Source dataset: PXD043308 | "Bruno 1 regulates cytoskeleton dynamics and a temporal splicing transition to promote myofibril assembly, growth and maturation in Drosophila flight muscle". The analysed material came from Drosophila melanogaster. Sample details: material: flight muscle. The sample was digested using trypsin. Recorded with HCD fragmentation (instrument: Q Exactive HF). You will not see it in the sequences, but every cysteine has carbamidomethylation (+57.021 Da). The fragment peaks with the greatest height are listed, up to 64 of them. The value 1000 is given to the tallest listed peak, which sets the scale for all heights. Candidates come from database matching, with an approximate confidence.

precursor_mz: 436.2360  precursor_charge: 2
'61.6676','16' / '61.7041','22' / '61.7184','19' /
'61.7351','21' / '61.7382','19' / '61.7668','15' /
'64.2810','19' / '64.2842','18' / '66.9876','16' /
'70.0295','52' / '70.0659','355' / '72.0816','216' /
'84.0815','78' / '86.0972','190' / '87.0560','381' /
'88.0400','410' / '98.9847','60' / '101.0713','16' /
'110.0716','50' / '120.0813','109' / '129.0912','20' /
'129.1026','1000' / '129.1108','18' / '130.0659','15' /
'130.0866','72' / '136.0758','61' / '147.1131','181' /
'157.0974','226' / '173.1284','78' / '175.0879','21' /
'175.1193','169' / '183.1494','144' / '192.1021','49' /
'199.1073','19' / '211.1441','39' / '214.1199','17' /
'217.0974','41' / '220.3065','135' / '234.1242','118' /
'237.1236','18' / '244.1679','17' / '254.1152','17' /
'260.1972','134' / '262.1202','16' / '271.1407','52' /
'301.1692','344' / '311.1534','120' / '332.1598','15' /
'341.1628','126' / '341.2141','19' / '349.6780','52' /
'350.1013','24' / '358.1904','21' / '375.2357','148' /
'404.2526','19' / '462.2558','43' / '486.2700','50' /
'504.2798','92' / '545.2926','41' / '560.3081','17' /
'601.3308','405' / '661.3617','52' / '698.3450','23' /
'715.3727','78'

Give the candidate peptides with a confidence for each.
GVNPESIR
Estimated confidence: secure

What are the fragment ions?
70.07 = P immonium | 72.08 = V immonium | 86.10 = L/I immonium | 87.06 = N immonium | 129.10 = a2 | 157.10 = b2 | 175.12 = y1 | 214.12 = internal-VN | 254.12 = b3-NH3 | 271.14 = b3 | 301.17 = y5++ | 349.68 = y6-NH3++ | 358.19 = y6++ | 375.24 = y3 | 486.27 = y4-H2O | 504.28 = y4 | 601.33 = y5 | 698.35 = y6-NH3 | 715.37 = y6

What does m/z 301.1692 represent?
The ion observed at m/z 301.1692 is y5++. It represents the last 5 residues (PESIR), charge 2+.